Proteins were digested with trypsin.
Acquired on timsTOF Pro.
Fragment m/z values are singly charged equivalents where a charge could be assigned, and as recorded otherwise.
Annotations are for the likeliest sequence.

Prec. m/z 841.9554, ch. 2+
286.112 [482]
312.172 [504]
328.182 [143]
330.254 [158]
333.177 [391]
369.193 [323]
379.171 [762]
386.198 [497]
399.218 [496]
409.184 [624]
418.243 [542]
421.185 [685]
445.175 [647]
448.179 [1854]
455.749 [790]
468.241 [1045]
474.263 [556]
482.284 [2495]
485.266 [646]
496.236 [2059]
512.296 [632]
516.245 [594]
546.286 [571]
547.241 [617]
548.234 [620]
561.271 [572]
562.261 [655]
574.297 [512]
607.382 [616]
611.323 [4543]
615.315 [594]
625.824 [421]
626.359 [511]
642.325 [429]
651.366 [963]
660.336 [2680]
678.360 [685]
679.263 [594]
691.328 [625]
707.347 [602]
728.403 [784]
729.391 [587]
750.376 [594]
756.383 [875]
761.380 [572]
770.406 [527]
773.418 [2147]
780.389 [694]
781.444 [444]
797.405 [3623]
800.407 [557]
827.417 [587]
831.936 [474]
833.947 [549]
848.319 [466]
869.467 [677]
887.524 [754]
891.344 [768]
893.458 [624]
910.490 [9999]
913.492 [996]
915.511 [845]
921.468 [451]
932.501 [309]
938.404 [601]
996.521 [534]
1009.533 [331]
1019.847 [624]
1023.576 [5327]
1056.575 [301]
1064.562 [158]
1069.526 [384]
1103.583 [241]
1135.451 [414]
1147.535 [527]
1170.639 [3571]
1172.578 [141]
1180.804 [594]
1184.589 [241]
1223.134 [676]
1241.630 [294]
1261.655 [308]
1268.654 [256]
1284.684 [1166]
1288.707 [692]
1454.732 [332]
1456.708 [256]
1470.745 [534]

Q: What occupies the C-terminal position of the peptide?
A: Arginine (R)

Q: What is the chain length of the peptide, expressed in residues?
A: Residue count: 14.

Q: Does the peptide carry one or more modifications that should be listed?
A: Nope.

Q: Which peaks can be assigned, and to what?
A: 910.490 -> y7 | 1023.576 -> y8 | 611.323 -> y5 | 797.405 -> y6 | 1170.639 -> y9 | 660.336 -> b6 | 482.284 -> y4 | 773.418 -> b7 | 496.236 -> b5-NH3 | 1284.684 -> y10 | 756.383 -> b7-NH3 | 455.749 -> y7^2+ | 780.389 -> y6-NH3 | 678.360 -> y11^2+ | 869.467 -> b8-NH3 | 512.296 -> y8^2+ | 893.458 -> y7-NH3 | 1470.745 -> y12 | 399.218 -> b4 | 642.325 -> b6-H2O | 369.193 -> y3 | 1184.589 -> b10-NH3 | 328.182 -> b3

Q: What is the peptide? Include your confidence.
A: IVDANFILWEIHGR, probability 99%

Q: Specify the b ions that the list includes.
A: b3, b4, b6 and b7.

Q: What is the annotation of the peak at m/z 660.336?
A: m/z 660.336 is due to b6, that is, the first 6 residues (IVDANF), charge 1+.

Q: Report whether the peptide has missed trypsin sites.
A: The peptide contains none.

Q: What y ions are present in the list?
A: y3, y4, y5, y6, y7, y8, y9, y10, y11 and y12.